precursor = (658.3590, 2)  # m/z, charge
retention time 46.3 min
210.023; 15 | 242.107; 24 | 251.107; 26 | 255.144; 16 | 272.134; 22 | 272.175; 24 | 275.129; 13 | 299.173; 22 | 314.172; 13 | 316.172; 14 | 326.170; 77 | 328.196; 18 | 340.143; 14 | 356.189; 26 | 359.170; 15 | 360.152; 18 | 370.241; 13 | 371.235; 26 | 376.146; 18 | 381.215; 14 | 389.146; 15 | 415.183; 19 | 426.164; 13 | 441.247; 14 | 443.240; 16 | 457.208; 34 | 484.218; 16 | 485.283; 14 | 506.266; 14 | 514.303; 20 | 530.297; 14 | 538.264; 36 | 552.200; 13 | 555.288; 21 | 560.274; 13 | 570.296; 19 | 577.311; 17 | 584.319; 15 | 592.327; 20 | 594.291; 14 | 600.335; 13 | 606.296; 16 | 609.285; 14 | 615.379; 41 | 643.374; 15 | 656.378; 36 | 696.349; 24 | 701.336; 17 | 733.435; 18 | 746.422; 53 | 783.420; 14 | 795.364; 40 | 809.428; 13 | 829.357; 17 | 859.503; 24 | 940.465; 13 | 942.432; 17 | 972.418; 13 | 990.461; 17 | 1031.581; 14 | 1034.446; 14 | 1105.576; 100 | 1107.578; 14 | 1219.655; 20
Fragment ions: y9 = 1105.576; b3 = 326.170; y6 = 746.422; y5 = 615.379; b4 = 457.208; y7 = 859.503; b5 = 570.296; b6 = 701.336
ID: PIDMLMLNQLK, probability 99%
Elemental formula: C58H102N14O16S2; Calculated mass: 1314.7040 Da; Error: -0.4 ppm; Matched intensity: 27%; Bond coverage: 5 of 10; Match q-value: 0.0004; Neutral mass: 1314.703 Da; Order taken from the database: P1-I2, L7-K11

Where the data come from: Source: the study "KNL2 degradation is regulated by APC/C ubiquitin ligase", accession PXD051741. The biological source of the sample is Arabidopsis thaliana. Recorded for this sample: extract: IgG bead affinity purification, in-gel tryptic digest. Proteins were subjected to digestion with trypsin. These spectra were measured on maXis.